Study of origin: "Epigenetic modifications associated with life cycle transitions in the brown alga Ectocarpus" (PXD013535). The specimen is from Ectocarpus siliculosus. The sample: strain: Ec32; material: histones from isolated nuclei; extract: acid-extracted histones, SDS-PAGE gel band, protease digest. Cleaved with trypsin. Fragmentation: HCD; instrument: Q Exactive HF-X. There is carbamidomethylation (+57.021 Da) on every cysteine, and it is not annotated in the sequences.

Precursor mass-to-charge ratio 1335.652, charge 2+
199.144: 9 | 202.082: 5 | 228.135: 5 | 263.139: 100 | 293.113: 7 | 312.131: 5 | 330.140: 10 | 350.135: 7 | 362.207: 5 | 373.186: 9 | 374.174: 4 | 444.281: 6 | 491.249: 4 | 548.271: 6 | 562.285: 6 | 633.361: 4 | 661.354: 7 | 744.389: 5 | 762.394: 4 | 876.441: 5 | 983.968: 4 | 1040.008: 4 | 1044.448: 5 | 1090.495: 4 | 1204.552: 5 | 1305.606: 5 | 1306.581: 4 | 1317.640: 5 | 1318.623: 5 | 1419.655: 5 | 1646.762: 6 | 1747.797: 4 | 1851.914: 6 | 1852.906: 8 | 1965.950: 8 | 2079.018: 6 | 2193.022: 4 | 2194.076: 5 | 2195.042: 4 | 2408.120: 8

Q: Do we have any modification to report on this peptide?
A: No reportable modification.

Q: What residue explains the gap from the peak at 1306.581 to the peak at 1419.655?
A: That is a gap of 113.074, so it matches leucine or isoleucine (L/I) (residue mass 113.084).

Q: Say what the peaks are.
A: 199.144 = b2; 202.082 = NS internal; 228.135 = NI internal; 263.139 = y2; 293.113 = YE internal; 312.131 = NSQ-H2O internal; 330.140 = NSQ internal; 350.135 = YEG internal; 362.207 = b3; 373.186 = y3-H2O; 374.174 = y3-NH3; 491.249 = b4; 548.271 = b5; 633.361 = a6; 661.354 = b6; 744.389 = b7-H2O; 762.394 = b7; 876.441 = b9; 1040.008 = b19++; 1306.581 = y11; 1419.655 = y12; 1851.914 = b17; 1852.906 = b17 isotope; 1965.950 = b18; 2079.018 = b19; 2408.120 = b22

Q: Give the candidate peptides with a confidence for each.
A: VVYEGLTGGLDFLKDDENINSQPF
Assignment confidence: very strong

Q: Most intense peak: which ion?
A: The peak at m/z 263.139 is the ion y2, which here means the last 2 residues (PF), charge 1+.

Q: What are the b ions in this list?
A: b2, b3, b4, b5, b6, b7, b9, b17, b18, b19 and b22.